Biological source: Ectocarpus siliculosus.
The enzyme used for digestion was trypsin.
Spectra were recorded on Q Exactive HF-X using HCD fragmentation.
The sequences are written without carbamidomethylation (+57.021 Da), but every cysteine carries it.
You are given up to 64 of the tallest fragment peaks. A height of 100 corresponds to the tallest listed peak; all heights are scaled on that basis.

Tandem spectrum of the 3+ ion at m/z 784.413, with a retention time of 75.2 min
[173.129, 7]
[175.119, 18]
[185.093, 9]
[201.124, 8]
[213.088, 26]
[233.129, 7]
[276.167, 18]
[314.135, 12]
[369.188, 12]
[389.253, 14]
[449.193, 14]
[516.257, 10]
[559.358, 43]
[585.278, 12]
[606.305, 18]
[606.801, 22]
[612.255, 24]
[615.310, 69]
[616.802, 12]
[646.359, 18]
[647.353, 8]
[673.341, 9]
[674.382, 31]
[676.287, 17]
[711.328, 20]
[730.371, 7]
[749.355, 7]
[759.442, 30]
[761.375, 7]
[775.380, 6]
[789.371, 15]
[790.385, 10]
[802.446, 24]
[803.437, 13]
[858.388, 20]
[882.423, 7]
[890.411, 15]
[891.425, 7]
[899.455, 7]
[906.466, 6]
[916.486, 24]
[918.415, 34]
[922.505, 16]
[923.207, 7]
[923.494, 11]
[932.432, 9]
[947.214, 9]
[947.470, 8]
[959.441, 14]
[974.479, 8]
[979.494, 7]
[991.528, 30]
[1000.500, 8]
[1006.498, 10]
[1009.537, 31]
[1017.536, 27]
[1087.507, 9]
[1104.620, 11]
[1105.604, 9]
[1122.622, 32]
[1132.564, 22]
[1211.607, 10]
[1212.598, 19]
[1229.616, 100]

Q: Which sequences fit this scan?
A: KLEQFLYSLPDTNQDGLITR
Probability correct: 99%

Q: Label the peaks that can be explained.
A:
1229.616,y11
615.310,y11++
559.358,y5
1122.622,b9
1009.537,b8
674.382,y6
759.442,b6
991.528,b8-H2O
1017.536,y9
213.088,int(PD)
916.486,y8
802.446,y7
1132.564,y10
606.801,y11-NH3++
1212.598,y11-NH3
646.359,b5
175.119,y1
276.167,y2
606.305,y11-H2O++
922.505,b7
389.253,y3
314.135,int(PDT)
1104.620,b9-H2O
1211.607,y11-H2O
1105.604,b9-NH3
185.093,int(PD-CO)
1000.500,y9-NH3
201.124,int(SL)
173.129,int(SL-CO)
899.455,y8-NH3

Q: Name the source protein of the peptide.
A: EF-hand domain-containing protein (Esi_0060_0090, D8LQT7), residues 159 to 178.

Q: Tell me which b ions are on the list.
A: b5, b6, b7, b8 and b9.